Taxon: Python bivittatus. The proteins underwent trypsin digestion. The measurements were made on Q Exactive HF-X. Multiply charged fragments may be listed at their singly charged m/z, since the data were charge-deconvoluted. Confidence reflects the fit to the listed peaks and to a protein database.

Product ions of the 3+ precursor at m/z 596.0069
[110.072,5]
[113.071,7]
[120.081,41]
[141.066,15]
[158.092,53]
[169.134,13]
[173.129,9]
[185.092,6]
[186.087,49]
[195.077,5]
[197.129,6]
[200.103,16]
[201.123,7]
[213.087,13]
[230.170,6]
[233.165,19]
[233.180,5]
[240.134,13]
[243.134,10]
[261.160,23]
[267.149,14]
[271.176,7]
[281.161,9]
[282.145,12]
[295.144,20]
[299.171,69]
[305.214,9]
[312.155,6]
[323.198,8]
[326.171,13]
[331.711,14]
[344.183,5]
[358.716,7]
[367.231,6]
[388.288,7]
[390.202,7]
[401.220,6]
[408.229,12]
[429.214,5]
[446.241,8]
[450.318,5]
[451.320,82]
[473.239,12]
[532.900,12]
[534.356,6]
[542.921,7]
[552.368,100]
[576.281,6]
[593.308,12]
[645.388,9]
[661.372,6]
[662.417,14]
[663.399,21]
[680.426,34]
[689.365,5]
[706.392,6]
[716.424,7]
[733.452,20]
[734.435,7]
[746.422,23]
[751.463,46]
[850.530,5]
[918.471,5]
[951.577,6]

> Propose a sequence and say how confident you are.
NALFFLETVAQTK[TMTpro] [99%]

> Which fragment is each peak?
m/z 451.32: y1
m/z 552.37: y2
m/z 680.43: y3
m/z 751.46: y4
m/z 850.53: y5
m/z 951.58: y6
m/z 186.09: b2
m/z 299.17: b3
m/z 446.24: b4
m/z 593.31: b5
m/z 706.39: b6
m/z 534.36: y2-H2O
m/z 662.42: y3-H2O
m/z 663.40: y3-NH3
m/z 331.71: y3-H2O^2+
m/z 733.45: y4-H2O
m/z 734.44: y4-NH3
m/z 367.23: y4-H2O^2+
m/z 281.16: b3-H2O
m/z 282.15: b3-NH3
m/z 429.21: b4-NH3
m/z 576.28: b5-NH3
m/z 689.37: b6-NH3
m/z 918.47: b8-H2O
m/z 158.09: a2
m/z 271.18: a3
m/z 173.13: int. TV-CO
m/z 200.10: int. AQ
m/z 201.12: int. TV
m/z 233.17: int. LF-CO
m/z 243.13: int. LE
m/z 261.16: int. LF
m/z 267.15: int. FF-CO
m/z 295.14: int. FF
m/z 326.17: int. LET-H2O
m/z 344.18: int. LET
m/z 390.20: int. FLE
m/z 408.23: int. LFF
m/z 120.08: Imm-F
m/z 305.21: intact tag

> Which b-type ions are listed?
b2, b3, b4, b5 and b6.

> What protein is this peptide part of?
Alpha-2-macroglobulin-like (LOC103050261, A0A9F5JDR1), residues 883 to 895.

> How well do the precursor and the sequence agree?
Theory gives m/z 596.0072; the error is then -0.5 ppm.